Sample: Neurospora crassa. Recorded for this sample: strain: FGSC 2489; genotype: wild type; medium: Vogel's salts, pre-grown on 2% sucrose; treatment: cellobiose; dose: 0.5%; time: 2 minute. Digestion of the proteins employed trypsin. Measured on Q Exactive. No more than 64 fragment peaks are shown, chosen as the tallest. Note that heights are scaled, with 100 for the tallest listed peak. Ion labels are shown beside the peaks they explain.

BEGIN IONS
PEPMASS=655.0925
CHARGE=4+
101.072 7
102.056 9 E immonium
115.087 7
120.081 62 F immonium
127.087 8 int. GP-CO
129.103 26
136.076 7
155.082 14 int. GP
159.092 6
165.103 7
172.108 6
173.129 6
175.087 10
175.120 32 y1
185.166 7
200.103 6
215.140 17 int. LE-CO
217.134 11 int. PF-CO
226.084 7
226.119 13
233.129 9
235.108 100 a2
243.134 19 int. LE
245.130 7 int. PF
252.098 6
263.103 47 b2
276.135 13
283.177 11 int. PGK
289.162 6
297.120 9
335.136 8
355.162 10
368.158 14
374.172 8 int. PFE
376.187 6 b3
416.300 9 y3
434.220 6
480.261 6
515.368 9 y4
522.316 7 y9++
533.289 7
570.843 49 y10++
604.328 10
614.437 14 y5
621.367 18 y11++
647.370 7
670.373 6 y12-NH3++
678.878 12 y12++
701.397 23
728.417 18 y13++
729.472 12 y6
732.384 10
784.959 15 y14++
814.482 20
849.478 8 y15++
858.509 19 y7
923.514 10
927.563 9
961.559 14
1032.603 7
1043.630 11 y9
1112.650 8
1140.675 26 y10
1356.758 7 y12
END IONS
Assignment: DFLENGPFELVDTPGKEDVVLKR (0.99)
Molecular formula: C118H185N29O38 | Theoretical neutral mass: 2616.3435 Da | Precursor error: -1.0 ppm | Intensity explained: 65% | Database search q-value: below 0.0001 | From protein: Regulatory protein suaprga1 (NCU06086, Q7S486) | Protein positions: 89-111 | Organism: Neurospora crassa